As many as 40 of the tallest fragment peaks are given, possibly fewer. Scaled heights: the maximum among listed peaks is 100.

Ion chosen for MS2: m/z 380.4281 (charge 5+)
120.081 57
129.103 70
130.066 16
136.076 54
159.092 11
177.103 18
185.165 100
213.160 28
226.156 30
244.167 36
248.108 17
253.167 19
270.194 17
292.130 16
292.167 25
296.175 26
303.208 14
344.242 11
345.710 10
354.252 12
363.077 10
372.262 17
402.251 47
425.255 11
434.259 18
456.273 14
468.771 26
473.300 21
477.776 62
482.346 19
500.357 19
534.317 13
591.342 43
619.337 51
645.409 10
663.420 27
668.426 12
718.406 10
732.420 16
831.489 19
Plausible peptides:
#1 LVLRWYLSGFYKKPK | firm, 99%
Mods: none
Elemental formula: C95H144N22O19
Monoisotopic mass: 1897.0978 Da
Mass error: +3.3 ppm
Bonds covered: 10 of 14
Source protein: Oxysterol-binding protein-related protein 5 (OSBPL5, Q9H0X9)
Location: 428-442
Annotation: 244.17 is y2 | 372.26 is y3 | 500.36 is y4 | 663.42 is y5 | 434.26 is y7++ | 477.78 is y8++ | 534.32 is y9++ | 213.16 is b2 | 482.35 is b4 | 668.43 is b5 | 831.49 is b6 | 129.10 is y1-H2O | 226.16 is y2-H2O | 354.25 is y3-H2O | 468.77 is y8-H2O++ | 185.17 is a2 | 270.19 is int(LR) | 292.13 is int(SGF) | 292.17 is int(YK) | 456.27 is int(LRW) | 619.34 is int(LRWY) | 120.08 is immonium F | 136.08 is immonium Y | 159.09 is immonium W

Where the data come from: Source organism: Homo sapiens. Digestion enzyme: trypsin. The fragmentation method was HCD.